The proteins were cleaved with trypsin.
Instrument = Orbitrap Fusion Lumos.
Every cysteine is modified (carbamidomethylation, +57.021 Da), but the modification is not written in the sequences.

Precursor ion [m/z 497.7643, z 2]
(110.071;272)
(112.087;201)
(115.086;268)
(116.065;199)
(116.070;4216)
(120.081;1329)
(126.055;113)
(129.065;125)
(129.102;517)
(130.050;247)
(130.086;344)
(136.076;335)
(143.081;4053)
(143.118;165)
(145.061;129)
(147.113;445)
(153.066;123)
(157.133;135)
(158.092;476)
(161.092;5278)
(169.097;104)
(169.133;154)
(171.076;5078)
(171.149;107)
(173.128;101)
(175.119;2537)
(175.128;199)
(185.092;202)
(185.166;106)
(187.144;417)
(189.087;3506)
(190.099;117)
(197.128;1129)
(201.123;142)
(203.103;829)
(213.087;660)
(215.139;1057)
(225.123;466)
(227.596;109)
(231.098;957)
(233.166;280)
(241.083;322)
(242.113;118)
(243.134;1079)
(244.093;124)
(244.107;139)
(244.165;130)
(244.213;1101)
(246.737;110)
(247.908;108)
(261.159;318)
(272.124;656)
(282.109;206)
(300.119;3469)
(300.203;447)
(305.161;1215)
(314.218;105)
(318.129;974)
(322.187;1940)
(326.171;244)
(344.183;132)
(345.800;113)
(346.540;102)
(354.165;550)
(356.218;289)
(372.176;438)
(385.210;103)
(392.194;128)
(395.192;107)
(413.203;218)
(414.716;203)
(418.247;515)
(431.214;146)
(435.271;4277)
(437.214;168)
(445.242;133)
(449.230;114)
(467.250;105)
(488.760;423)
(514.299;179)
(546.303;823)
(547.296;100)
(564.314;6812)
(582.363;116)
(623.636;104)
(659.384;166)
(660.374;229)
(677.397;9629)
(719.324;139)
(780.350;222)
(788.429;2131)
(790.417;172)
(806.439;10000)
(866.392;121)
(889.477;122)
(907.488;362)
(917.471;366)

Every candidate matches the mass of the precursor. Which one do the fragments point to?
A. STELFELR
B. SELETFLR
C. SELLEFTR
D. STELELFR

D = STELELFR. Matched b and y ion counts: 8 for A, 3 for B, 2 for C and 10 for D.

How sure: 99%
What each peak is: 806.439 -> y6, 677.397 -> y5, 564.314 -> y4, 161.092 -> a2, 171.076 -> b2-H2O, 435.271 -> y3, 189.087 -> b2, 300.119 -> b3-H2O, 175.119 -> y1, 788.429 -> y6-H2O, 322.187 -> y2, 120.081 -> immonium F, 305.161 -> y2-NH3, 243.134 -> int EL, 215.139 -> int EL-CO, 318.129 -> b3, 231.098 -> int TE, 203.103 -> int TE-CO, 546.303 -> y4-H2O, 213.087 -> int TE-H2O, 354.165 -> int ELE-H2O, 418.247 -> y3-NH3, 158.092 -> y1-NH3, 225.123 -> int EL-H2O, 372.176 -> int ELE, 488.760 -> prec-H2O^2, 907.488 -> y7, 261.159 -> int LF, 356.218 -> int LEL, 233.166 -> int LF-CO, 326.171 -> int TEL-H2O, 660.374 -> y5-NH3, 413.203 -> b4-H2O, 112.087 -> immonium R-NH3, 659.384 -> y5-H2O, 431.214 -> b4, 445.242 -> y7-H2O^2, 344.183 -> int TEL, 889.477 -> y7-H2O